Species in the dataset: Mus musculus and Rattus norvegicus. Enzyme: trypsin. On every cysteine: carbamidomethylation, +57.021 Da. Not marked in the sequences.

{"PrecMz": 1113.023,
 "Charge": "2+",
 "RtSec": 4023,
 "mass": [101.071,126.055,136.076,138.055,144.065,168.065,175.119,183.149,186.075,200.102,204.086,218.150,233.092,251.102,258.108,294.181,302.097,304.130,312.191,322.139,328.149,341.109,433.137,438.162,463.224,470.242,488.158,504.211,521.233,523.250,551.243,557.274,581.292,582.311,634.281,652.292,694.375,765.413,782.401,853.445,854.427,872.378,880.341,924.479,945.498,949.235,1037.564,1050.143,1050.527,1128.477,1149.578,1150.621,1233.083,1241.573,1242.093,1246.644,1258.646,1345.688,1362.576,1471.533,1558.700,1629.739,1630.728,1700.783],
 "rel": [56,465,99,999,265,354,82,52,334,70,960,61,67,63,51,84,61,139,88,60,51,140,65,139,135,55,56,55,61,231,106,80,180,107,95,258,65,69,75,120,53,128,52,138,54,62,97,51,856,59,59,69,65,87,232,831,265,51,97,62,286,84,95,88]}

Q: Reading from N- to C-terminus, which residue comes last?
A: Residue: lysine (K).

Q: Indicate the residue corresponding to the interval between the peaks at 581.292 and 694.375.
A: Spacing 113.083 -> leucine or isoleucine (L/I), residue mass 113.084.

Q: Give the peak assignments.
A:
218.150 y2 +AK
581.292 y5 +SFE
694.375 y6 +I
765.413 y7 +A
1050.527 y10 +PGM
1246.644 y12 +PV
251.102 b2 +YS
322.139 b3 +A
521.233 b5 +AQ
233.092 b2-H2O
304.130 b3-H2O
504.211 b5-NH3
294.181 PVP internal
470.242 PGMAI internal
488.158 QEDD internal
557.274 PGMAIS internal
101.071 Q immonium
136.076 Y immonium

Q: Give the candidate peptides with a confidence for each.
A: YSAAQEDDVPVPGMAISFEAK, probability 0.99

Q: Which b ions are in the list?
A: b2, b3 and b5.

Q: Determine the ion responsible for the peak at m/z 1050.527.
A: What appears at m/z 1050.527 is y10, namely the last 10 residues (PGMAISFEAK), charge 1+.